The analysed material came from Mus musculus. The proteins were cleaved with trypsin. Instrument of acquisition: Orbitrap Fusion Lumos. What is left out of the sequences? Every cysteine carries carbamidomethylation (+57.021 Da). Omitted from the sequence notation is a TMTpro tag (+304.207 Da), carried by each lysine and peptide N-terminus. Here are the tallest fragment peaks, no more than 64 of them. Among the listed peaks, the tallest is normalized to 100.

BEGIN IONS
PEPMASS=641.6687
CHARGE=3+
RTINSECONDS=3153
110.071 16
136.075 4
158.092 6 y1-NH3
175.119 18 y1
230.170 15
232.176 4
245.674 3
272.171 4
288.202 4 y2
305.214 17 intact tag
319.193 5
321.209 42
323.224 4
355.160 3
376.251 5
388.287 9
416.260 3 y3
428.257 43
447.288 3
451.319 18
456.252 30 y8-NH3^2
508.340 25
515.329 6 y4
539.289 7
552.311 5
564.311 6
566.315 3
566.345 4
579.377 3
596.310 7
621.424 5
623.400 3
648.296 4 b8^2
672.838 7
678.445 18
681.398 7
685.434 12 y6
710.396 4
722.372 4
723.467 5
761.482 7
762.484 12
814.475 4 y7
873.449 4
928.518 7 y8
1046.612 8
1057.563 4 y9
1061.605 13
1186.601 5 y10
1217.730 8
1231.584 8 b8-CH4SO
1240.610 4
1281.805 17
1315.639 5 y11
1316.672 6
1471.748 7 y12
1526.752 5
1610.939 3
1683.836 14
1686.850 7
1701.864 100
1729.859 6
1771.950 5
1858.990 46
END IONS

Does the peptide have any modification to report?
Yes. To be listed: oxidation on M1.

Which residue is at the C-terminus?
R (arginine).

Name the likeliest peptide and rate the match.
M[+15.9949]REEENEGIVQLR 0.99